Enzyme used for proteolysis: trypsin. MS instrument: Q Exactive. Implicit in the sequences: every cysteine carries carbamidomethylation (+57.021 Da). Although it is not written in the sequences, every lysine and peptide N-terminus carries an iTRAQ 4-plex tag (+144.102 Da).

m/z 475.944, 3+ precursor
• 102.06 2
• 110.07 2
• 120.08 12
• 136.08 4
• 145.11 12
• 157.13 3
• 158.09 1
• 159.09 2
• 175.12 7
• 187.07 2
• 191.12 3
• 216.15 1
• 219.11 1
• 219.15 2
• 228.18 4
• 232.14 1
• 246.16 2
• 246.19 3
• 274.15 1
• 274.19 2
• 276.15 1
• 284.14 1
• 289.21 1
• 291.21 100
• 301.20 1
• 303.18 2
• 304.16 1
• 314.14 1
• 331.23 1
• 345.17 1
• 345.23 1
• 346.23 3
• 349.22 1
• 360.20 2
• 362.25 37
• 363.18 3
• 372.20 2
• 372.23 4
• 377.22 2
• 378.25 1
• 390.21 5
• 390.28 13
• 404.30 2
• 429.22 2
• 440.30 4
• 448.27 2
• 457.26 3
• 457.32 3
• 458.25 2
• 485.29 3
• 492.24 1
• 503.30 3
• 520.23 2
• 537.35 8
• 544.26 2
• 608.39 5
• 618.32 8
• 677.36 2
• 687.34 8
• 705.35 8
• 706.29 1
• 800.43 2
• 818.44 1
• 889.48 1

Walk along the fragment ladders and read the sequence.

Neutral mass 1424.810 Da (precursor m/z 475.944, 3+).

For the y series, read from the C-terminus and start from water plus a proton (19.018):
y1 291.21: +272.19 = K(+144.10)
y2 390.28: +99.07 = V
y3 537.35: +147.07 = F
y4 608.39: +71.04 = A
From the last y ion to the intact peptide (MH+): 817.43 = an unassigned stretch

b ladder (N-terminus first), start = proton (1.007):
b1 232.14: +231.13 = S with the terminal +144.10
b2 303.18: +71.04 = A
b3 390.21: +87.03 = S
b4 503.30: +113.09 = L/I
b5 618.32: +115.02 = D
b6 705.35: +87.03 = S
b7 818.44: +113.09 = L/I
b8 889.48: +71.04 = A
Step from the last b ion to MH+ less water: 518.33 = an unassigned stretch

With a calculated mass of 1424.812 Da, SASIDSLAFVK is the matched peptide. Caveat: nothing in these steps tells L from I.

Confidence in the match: near certain
Ion assignments: 291.21 y1, 390.28 y2, 537.35 y3, 608.39 y4, 232.14 b1, 303.18 b2, 390.21 b3, 503.30 b4, 618.32 b5, 705.35 b6, 818.44 b7, 889.48 b8, 274.19 y1-NH3, 372.20 b3-H2O, 485.29 b4-H2O, 687.34 b6-H2O, 800.43 b7-H2O, 677.36 a6, 191.12 int. AF-CO, 219.11 int. AF, 120.08 imm(F), 145.11 whole tag